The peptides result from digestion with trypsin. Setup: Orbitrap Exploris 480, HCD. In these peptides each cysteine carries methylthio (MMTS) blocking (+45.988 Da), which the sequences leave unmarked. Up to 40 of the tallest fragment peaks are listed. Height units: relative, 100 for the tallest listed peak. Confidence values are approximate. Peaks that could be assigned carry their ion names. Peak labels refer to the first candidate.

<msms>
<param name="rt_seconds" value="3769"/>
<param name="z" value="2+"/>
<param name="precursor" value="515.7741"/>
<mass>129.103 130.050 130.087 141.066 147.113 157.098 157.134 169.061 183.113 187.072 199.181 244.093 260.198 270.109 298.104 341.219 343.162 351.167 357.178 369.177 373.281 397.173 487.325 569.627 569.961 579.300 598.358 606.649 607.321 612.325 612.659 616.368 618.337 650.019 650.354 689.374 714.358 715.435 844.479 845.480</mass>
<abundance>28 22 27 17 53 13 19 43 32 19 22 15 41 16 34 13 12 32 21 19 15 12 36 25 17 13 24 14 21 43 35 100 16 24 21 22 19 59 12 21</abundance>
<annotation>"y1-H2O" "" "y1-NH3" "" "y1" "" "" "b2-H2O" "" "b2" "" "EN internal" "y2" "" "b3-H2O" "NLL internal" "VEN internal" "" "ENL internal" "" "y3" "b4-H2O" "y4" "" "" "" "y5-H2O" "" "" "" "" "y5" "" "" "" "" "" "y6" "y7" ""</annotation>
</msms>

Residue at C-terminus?
Lysine, K.

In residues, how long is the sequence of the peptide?
The peptide has 9 residues.

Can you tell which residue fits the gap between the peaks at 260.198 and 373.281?
They sit 113.083 apart, and that matches leucine or isoleucine (L/I) (residue mass 113.084).

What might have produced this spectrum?
EGEVENLLK
Assignment confidence: 0.99

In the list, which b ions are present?
b2.

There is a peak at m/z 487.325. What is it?
At m/z 487.325 the ion is y4, which denotes the last 4 residues (NLLK), charge 1+.